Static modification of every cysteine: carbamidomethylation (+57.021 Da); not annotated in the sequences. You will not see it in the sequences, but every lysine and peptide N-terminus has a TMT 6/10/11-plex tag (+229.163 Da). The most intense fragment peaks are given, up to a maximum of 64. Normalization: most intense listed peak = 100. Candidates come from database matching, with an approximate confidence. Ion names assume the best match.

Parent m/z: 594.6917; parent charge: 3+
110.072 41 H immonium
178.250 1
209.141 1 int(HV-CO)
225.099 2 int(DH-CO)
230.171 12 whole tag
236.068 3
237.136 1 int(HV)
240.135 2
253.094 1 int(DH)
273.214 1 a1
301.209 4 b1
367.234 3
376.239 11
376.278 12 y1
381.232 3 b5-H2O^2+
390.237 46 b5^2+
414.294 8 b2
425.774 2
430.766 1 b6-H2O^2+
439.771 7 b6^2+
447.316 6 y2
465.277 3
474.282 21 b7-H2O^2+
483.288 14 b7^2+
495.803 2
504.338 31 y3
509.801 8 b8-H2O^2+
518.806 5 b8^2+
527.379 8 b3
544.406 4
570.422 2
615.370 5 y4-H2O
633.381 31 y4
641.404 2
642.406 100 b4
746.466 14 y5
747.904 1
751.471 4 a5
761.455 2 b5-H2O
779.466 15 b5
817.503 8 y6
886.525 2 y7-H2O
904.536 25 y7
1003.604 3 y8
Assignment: ALLDHVSAIEGAK
Probability: 0.99
Precursor mass error: +4.5 ppm
Cleavages seen: 12 of 12
Source protein: Transposase (Dhaf_1171, B8G115)
Residues: 32-44
Organism: Desulfitobacterium hafniense
Order not fixed by the main ion series: none

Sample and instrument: The sample was sourced from Desulfitobacterium hafniense DCB-2. Conditions of this sample: strain: DCB-2; material: cells; extract: OFF-Gel peptide fraction; fraction: 05. Proteins were cut into peptides with trypsin. Mass spectrometer: Orbitrap Fusion Lumos. Fragmentation method: HCD.